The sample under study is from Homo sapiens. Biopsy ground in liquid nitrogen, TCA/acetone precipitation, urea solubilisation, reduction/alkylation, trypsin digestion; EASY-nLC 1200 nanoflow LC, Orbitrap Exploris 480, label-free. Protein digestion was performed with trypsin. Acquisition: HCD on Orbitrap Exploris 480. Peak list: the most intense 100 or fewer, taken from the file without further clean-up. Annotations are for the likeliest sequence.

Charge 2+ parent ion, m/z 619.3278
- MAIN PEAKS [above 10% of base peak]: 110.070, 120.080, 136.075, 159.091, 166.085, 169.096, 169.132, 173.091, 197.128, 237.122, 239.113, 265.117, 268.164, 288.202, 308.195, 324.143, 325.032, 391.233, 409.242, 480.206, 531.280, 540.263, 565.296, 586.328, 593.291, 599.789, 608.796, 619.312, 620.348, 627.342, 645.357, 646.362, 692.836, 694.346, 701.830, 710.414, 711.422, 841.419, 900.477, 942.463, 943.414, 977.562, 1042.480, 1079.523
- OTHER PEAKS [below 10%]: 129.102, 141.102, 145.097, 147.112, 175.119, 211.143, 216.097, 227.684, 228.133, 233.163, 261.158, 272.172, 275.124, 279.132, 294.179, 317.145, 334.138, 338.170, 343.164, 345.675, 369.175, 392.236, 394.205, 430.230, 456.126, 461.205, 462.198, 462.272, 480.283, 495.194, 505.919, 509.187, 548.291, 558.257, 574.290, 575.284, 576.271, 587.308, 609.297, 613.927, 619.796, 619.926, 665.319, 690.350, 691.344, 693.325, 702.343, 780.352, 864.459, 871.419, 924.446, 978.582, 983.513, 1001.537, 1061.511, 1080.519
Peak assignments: y1+ 166.085; y2+ 237.122; y3+ 338.170; y6+ 645.357; b2+ 265.117; b4+ 480.206; b5+ 593.291; b8+ 900.477; y6-H2O+ 627.342; b3-H2O+ 334.138; b4-H2O+ 462.198; b5-H2O+ 575.284; b9-H2O+ 983.513; a5+ 565.296; internal-LPP 308.195; internal-TSQ 317.145; internal-PPLT 409.242; internal-TSQL 430.230; internal-PPLTA 480.283; imm. F 120.080; imm. Y 136.075; y6+ isotope 646.362
Sequence: YTSQLPPLTAF (0.99)
Matched intensity: 35%; Bonds covered: 6 of 10; Protein match: Corrinoid adenosyltransferase MMAB (MMAB, Q96EY8); Measured neutral mass: 1236.641 Da; Order not fixed by the main ion series: Y1-T2, S3-Q4, P6-L8